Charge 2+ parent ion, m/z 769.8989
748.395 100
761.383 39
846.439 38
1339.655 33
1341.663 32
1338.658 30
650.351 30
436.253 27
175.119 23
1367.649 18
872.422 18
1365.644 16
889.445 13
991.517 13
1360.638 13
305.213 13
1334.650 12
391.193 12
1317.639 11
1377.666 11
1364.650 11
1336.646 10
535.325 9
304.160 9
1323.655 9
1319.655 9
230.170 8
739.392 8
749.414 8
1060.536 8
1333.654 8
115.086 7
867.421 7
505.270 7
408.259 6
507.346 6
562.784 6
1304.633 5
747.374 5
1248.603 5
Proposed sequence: [TMTpro]-MVDVGGQR[Deamidated]SER (0.85)
PTMs: a TMTpro tag on the N-terminus and citrullination on R8
Molecular formula: C56[13C]7H108N18[15N]2O22S
Theoretical neutral mass: 1537.7843 Da
Bond coverage: 8 of 10
Neutral mass: 1537.783 Da
Marked peaks: 175.119 y1 | 304.160 y2 | 305.213 tag ion | 391.193 y3 | 408.259 a1 | 436.253 b1 | 535.325 b2 | 650.351 b3 | 749.414 b4 | 761.383 parent-NH3++ | 872.422 y8-NH3 | 889.445 y8 | 991.517 b7

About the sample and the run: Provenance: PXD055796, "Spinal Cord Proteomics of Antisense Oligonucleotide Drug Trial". Sample: Homo sapiens. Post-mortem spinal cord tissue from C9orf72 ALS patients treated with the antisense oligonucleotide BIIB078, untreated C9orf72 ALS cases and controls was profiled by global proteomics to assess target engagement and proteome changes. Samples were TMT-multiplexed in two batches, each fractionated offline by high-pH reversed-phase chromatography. Experimental condition: run type: fraction series; material: spinal cord tissue; extract: high-pH reversed-phase peptide fraction; fraction: 58. The protein sample was treated with trypsin for digestion. Data were collected with HCD fragmentation on Orbitrap Astral.